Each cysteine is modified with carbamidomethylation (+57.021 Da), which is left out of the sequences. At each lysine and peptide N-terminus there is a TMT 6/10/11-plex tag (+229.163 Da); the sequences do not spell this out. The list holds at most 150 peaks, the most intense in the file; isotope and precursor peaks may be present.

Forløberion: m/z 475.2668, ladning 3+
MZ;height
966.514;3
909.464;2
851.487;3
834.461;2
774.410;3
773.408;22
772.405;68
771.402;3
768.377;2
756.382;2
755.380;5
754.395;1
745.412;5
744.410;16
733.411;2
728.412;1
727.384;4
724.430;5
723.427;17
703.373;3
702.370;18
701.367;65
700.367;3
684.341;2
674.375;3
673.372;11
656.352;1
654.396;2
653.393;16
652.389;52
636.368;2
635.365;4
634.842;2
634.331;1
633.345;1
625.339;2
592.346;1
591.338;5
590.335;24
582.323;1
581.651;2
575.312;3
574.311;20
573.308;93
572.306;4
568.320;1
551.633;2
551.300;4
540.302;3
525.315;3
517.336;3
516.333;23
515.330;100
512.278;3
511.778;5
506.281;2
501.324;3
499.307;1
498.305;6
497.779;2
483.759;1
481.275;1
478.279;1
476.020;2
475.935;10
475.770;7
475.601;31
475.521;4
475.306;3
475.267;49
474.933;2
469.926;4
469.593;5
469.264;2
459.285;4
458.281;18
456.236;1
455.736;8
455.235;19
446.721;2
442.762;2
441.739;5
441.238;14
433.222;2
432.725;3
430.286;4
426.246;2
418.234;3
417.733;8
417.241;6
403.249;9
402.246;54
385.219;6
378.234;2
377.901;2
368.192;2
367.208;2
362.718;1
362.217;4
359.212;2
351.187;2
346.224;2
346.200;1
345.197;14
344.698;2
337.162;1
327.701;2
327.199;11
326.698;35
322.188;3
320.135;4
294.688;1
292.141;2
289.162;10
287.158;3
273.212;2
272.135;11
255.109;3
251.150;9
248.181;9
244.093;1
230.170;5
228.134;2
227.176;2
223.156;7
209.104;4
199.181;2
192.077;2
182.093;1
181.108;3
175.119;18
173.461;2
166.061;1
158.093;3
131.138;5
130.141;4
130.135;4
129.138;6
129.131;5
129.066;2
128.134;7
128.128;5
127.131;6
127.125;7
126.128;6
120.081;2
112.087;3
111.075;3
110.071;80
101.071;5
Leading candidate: DLDQAHLLNR 99%
Elemental formula: C58[13C]4H103N18[15N]O19; Calculated mass: 1422.7782 Da; Bonds covered: 9 of 9; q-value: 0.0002; Protein: Adenylate kinase 8 (AK8, Q96MA6); Protein positions: 358-367
Peak assignments: y4 (515.330); b3 (573.308); H immonium (110.071); b5 (772.405); b4 (701.367); y3 (402.246); y5 (652.389); parent^3 (475.267); y5^2 (326.698); parent^3 iso1 (475.601); y4 iso1 (516.333); b5 iso1 (773.408); b3 iso1 (574.311); b6^2 (455.235); y1 (175.119); b2 (458.281); b4 iso1 (702.370); y6 (723.427); y5 iso1 (653.393); a5 (744.410); b1 (345.197); y5^2 iso1 (327.199); a4 (673.372); y2-17 (272.135); parent^3 iso2 (475.935); y2 (289.162); y3 iso1 (403.249); HL internal (251.150); y7-17^2 (417.733); b6^2 iso1 (455.736); reporter (128.134); HL-28 internal (223.156); reporter (127.125); reporter (127.131); y4-17 (498.305); reporter (129.138); reporter (126.128); y3-17 (385.219); Q immonium (101.071); y6 iso1 (724.430); reporter (128.128); a5 iso1 (745.412); b5-17 (755.380); parent-17^3 (469.593); b7^2 (511.778); tag ion (230.170); reporter (131.138); reporter (129.131); AH internal (209.104); a2 (430.286); y5-17 (635.365); reporter (130.141); parent-17^3 iso1 (469.926); y6^2 (362.217); reporter (130.135); b2 iso1 (459.285); AH-28 internal (181.108); H immonium iso1 (111.075); R-17 immonium (112.087); a4 iso1 (674.375); y7-17^2 iso1 (418.234); y4 iso2 (517.336); y1-17 (158.093); b5 iso2 (774.410); y9^2 (540.302); b4 iso2 (703.373); y8 (966.514); y7 (851.487); b7^2 iso1 (512.278); b3 iso2 (575.312); AHL internal (322.188); LL-28 internal (199.181); y7^2 (426.246); parent-18^3 (469.264); b6-17^2 (446.721); y7-17 (834.461); y5 iso2 (654.396); LL internal (227.176); b4-17 (684.341); b6 (909.464); y5^2 iso2 (327.701); b5-17 iso1 (756.382); y5-17 iso1 (636.368); b9^2 (625.339); LN internal (228.134); y6^2 iso1 (362.718); b6^2 iso2 (456.236); b5-18 (754.395); HLLN internal (478.279); b1 iso1 (346.200); y4-17 iso1 (499.307); y8^2 (483.759); QAH internal (337.162); b8^2 (568.320); DQ internal (244.093)

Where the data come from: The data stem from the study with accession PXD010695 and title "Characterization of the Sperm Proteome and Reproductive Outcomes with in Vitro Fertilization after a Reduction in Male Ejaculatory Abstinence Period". Organism of origin: Homo sapiens. Conditions of this sample: material: sperm from semen; clinical group: normal. Peptides were generated by digestion with trypsin. Spectra from Orbitrap Fusion, fragmentation method HCD.